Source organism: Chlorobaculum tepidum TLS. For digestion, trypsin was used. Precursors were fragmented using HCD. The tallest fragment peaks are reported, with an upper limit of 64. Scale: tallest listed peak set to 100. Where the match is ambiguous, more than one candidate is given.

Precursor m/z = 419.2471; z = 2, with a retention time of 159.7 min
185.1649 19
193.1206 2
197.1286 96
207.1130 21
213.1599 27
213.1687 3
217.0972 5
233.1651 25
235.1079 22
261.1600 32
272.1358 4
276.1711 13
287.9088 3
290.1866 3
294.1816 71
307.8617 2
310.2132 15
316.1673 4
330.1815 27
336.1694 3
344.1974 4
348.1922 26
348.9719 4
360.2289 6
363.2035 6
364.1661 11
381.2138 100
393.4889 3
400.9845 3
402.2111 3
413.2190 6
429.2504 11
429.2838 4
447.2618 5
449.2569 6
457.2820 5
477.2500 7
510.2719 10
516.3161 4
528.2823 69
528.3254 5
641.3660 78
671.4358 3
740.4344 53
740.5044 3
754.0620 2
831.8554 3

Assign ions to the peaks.
y3 at 381.2138 | b2 at 197.1286 | y5 at 641.3660 | y2 at 294.1816 | y4 at 528.2823 | y6 at 740.4344 | internal IF at 261.1600 | internal VI at 213.1599 | internal IFS-18 at 330.1815 | internal IFS at 348.1922 | internal IF-28 at 233.1651 | internal FS at 235.1079 | internal FS-28 at 207.1130 | internal VI-28 at 185.1649 | b3 at 310.2132 | y2-18 at 276.1711 | y4-18 at 510.2719 | internal VIF at 360.2289 | y3-18 at 363.2035 | internal FS-18 at 217.0972 | b4 at 457.2820 | internal VIFS at 447.2618 | a4 at 429.2838

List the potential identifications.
{"PVIFSFK": "99%"}

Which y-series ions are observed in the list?
y2, y3, y4, y5 and y6.

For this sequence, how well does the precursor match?
With a calculated m/z of 419.2471, the error comes to 0.0 ppm.